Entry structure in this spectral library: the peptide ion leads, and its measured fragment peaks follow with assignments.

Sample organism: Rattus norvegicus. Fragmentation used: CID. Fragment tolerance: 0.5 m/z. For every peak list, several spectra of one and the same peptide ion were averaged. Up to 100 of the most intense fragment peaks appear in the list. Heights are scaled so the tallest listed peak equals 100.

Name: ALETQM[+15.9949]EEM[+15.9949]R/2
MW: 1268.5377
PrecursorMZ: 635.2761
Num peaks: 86
185.2 2
258.3 1
314.1 3 b3
322.1 6 y2
323.1 1
341.2 1
387.4 1
415.4 3
419.6 1
428.2 2 y6 2+
433.4 1
451.3 11 y3
452.3 2 y3 M+1
470.1 1
478.8 9 y7 2+
488.2 3
493.5 2
502.3 8
506.8 1
511.2 2
516.5 2
516.9 2
520.8 4
525.4 18 b5-H2O
526.4 1 b5-H2O M+1
534.3 34 y8-H2O 2+
535.4 1
541.2 2
543.3 27 b5
544.5 1
562.2 2
567.6 1
569.7 1
571.5 2
580.3 18 y4
581.5 3
582.4 1
589.9 1
591.2 2
592.5 2
594.4 8
595.0 3
599.7 5 y9 2+
602.2 1
603.5 27
604.9 4
608.1 2
609.1 2
611.4 1
613.0 3
614.8 1
617.2 15
617.9 14
623.2 1
626.3 100 precursor-H2O 2+
627.4 8
662.4 1
663.4 3
672.4 3 b6-H2O
690.3 4 b6
709.4 1
727.3 28 y5
728.3 7 y5 M+1
791.4 1
801.4 2 b7-H2O
819.3 5 b7
820.3 1 b7 M+1
837.3 2 y6-H2O
838.5 2
855.5 12 y6
856.3 2
892.5 2
893.5 2
930.5 2
938.6 1
939.3 1
948.4 4 b8
949.4 1 b8 M+1
956.4 40 y7
957.4 9 y7 M+1
1067.5 2
1077.6 2
1085.4 10 y8
1086.5 3 y8 M+1
1095.4 5 b9
1096.5 2 b9 M+1
Confidence in the match: firm, 99%

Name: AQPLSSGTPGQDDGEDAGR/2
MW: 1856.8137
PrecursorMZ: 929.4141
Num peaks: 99
303.1 2
410.3 1
497.2 2
507.3 1
525.5 1
543.2 1
558.3 1
604.2 4 y6
605.3 2 y6 M+1
641.4 1
650.6 1
689.4 1
706.4 4
707.4 3
719.2 6 y7
720.3 1 y7 M+1
724.4 8 b8-H2O
725.4 2
742.4 10 b8
743.5 3 b8 M+1
792.0 1
812.1 3
813.7 2
819.6 3
820.8 22 y17-H2O 2+
821.6 13
825.6 1
830.1 100 y17 2+
831.0 11
834.2 4 y8
835.3 1 y8 M+1
838.0 1
840.1 2
840.8 1
848.6 1
857.1 1
858.7 1
864.9 1
865.8 1
869.5 1
874.5 2
875.4 4
876.3 3
877.2 3
879.6 2
880.7 3
881.4 2
882.6 2
883.6 1
887.0 1
888.0 1
891.5 1
892.9 1
897.1 3
898.6 2
901.2 2
902.7 5
903.5 2
905.4 2
907.0 2
910.1 4
911.2 9
911.9 11
912.7 4
914.2 1
915.0 1
919.0 4
920.0 1
962.3 1
965.6 2
1019.5 2
1098.4 1
1116.4 40 y11
1117.4 20 y11 M+1
1118.5 4
1140.4 1
1217.5 3 y12
1218.5 1 y12 M+1
1236.5 1
1254.5 2
1274.4 6 y13
1275.6 3 y13 M+1
1299.5 6
1300.8 4
1345.4 1
1361.6 4 y14
1362.5 3 y14 M+1
1363.6 1
1430.3 2
1431.4 1
1448.5 5 y15
1449.6 3 y15 M+1
1450.6 1
1537.6 1
1555.5 2
1626.6 1
1640.7 1
1658.7 3 y17
1659.7 2 y17 M+1
Confidence in the match: firm, 99%

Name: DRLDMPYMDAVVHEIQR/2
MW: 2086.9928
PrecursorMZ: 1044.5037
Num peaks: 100
385.3 8 b3
416.4 4 y3
482.4 3 b4-H2O
483.3 4 b4-NH3
500.3 35 b4
501.3 7 b4 M+1
622.4 2
631.4 8 b5
682.5 5 y5
733.6 4
781.5 4 y6
782.6 2 y6 M+1
794.9 3
837.2 4
856.6 2
880.8 3
891.5 2 b7
892.3 2
893.6 3
894.4 2
914.1 3
934.6 3 y8-NH3
951.5 73 y8
952.5 29 y8 M+1
953.7 6
957.7 5
958.4 3
961.7 3
962.7 3
966.9 3
970.8 2
971.6 3
978.2 10 y16-H2O 2+
978.9 7
979.7 4
987.0 100 y16 2+
988.2 47
989.5 2
991.9 2
997.2 2
1004.5 4 b8-H2O
1005.5 6 b8-NH3
1006.3 5
1007.7 2
1009.1 2
1010.7 3
1012.4 4
1014.0 4
1014.4 10
1015.7 7
1016.8 3
1017.7 3
1018.4 3
1021.5 7
1022.3 20 b8
1023.3 11 b8 M+1
1024.4 7
1026.8 12
1027.3 20
1027.7 15
1028.6 8
1029.8 4
1030.7 3
1031.3 4
1036.6 3
1066.6 3 y9
1119.4 4 b9-H2O
1120.4 5 b9-NH3
1121.5 2 b9-NH3 M+1
1137.4 52 b9
1138.4 25 b9 M+1
1139.4 9
1140.5 3
1197.4 3
1205.7 2
1208.2 2
1307.5 3 b11
1308.6 2 b11 M+1
1360.7 3 y11
1406.6 4 b12
1407.8 3
1415.1 2
1457.8 18 y12
1458.6 12
1459.8 4
1465.6 14
1466.6 17
1467.7 11
1543.6 3 b13
1570.6 4
1571.7 4
1572.7 3
1588.8 49 y13
1589.6 35
1590.6 15
1672.5 4
1673.5 4
1703.5 2
1913.9 2 b16
1915.2 3
Confidence in the match: firm, 99%

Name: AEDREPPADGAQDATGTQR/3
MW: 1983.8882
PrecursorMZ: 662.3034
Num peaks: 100
303.3 6 y2
404.3 10 y3
429.9 9
438.9 6
443.4 8
461.3 43 y4
462.4 7 y4 M+1
491.4 6 b9 2+
493.9 7
510.9 5
519.8 6 b10 2+
528.3 6
529.4 12
544.4 8
546.4 16 b11-H2O 2+
555.3 38 b11 2+
556.5 7
560.2 6
562.4 33 y5
563.3 10 y5 M+1
573.2 7
598.4 9
599.2 8
601.3 13 b5
602.1 6
603.3 7
604.8 8
608.3 5
609.5 11
610.3 12 b12-H2O 2+
612.5 16
612.9 8
615.2 7
615.6 10
616.6 5
617.6 7
619.4 55 b12 2+
620.0 16
621.8 5
623.9 7
624.6 6
626.2 12
627.6 8
629.9 7
633.4 21 y6
634.4 8 y6 M+1
635.6 12
637.2 7
639.1 8
640.6 31
641.9 29
642.6 7
643.5 29
644.5 31 y13 2+
645.4 27
646.3 11
647.5 13
648.0 6
649.4 17
650.7 100
651.4 13
652.7 49
653.5 21
654.4 7
676.9 10 b13 2+
677.4 7
684.0 7
693.3 14
694.1 7
703.5 17 b14-H2O 2+
712.6 56 b14 2+
713.5 6
730.2 13
731.4 6
745.1 5
748.4 32 y7
749.4 11 y7 M+1
752.3 5
753.9 20 b15-H2O 2+
754.6 12
755.4 6
762.8 47 b15 2+
763.6 28
778.3 8
782.5 9 b16-H2O 2+
791.4 14 b16 2+
833.6 6
841.8 9
842.6 10
858.6 7
866.3 7
876.4 19 y8
877.5 17
878.4 6
897.2 9
901.5 6
906.0 8 b18 2+
981.5 7 b9
982.5 5 b9 M+1
1109.5 9 b11
Confidence in the match: firm, 99%